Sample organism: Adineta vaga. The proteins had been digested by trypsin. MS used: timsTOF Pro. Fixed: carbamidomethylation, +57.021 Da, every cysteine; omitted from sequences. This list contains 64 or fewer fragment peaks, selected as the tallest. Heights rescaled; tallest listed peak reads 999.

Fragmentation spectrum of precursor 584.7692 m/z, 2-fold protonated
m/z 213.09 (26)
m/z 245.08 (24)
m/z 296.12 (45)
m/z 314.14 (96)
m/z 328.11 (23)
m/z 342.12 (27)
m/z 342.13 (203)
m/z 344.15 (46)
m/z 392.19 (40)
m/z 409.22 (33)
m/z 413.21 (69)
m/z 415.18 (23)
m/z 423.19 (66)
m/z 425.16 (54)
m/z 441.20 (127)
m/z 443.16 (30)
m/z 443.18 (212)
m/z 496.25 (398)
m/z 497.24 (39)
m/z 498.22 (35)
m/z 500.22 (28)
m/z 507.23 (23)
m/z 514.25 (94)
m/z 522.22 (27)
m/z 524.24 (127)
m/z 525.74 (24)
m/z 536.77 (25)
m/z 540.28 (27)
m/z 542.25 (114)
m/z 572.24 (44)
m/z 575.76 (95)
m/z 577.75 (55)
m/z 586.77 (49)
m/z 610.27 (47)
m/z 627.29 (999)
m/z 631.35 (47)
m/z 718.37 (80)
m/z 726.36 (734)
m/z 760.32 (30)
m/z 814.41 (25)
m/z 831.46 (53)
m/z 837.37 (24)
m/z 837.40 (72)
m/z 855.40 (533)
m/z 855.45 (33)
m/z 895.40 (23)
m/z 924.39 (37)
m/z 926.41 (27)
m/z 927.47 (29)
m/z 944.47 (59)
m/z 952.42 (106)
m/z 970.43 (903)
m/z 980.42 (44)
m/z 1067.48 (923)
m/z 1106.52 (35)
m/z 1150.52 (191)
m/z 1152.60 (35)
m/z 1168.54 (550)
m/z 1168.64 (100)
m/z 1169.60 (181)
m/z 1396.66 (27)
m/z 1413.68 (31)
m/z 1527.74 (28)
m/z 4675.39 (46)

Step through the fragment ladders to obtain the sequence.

The neutral mass is 1167.524 Da for the 2+ precursor at m/z 584.7692.

y ladder, starting at 19.018 for water plus a proton, read from the C-terminus:
y? 409.22: +390.20 = an open gap
y? 496.25: +87.03 = S
y? 627.29: +131.04 = M
y? 726.36: +99.07 = V
y? 855.40: +129.04 = E
y? 970.43: +115.03 = D
y? 1067.48: +97.05 = P
How far from the last y ion to MH+? 101.05 = T

b series, read from the N-terminus, beginning at a proton (1.007):
b? 314.14: +313.13 = an open gap
b? 443.18: +129.04 = E
b? 542.25: +99.07 = V
b? 760.32: +218.07 = possibly A + M(+15.99), or M + S (order not shown)
From the last b ion up to MH+ less water: 390.20 = an open gap

These singly charged ions give only part of the sequence: TPDEVMS<390.20>.

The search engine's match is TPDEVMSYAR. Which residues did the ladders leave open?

390.20: YAR, 390.202 by calculation
Its calculated mass is 1167.523 Da, and the precursor gives 1167.524.

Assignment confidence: very high
What each peak is: y3 409.22, y4 496.25, y5 627.29, y6 726.36, y7 855.40, y8 970.43, y9 1067.48, b3 314.14, b4 443.18, b5 542.25, b7 760.32, y3-NH3 392.19, y5-NH3 610.27, y7-H2O 837.40, y8-H2O 952.42, b3-H2O 296.12, b4-H2O 425.16, b5-H2O 524.24, a4 415.18, a5 514.25, precursor-H2O++ 575.76, precursor 1168.54, internal PD 213.09, internal DE 245.08, internal PDE 342.13, internal DEV 344.15, internal PDEV 441.20, internal PDEVM 572.24